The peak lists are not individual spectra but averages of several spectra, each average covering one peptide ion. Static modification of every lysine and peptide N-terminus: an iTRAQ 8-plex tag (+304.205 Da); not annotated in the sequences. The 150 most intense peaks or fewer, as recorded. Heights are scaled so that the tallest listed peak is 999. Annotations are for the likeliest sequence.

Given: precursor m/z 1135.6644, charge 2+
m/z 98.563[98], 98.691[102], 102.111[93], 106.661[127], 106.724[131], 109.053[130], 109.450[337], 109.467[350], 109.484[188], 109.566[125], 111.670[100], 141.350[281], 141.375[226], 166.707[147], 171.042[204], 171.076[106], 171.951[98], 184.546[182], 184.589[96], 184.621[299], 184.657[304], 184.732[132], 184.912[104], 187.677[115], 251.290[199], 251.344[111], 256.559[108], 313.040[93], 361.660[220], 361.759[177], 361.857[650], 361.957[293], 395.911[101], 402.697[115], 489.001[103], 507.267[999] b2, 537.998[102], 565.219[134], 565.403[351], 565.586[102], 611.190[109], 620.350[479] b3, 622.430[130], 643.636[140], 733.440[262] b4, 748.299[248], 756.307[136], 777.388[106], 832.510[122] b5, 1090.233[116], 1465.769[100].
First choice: SDIIVSPSILSANFAK
How sure: fairly high, 90%
Backbone bonds with an ion: 4 of 15 | Species: Arabidopsis thaliana

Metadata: Species of origin: Arabidopsis thaliana. The data were collected using HCD fragmentation.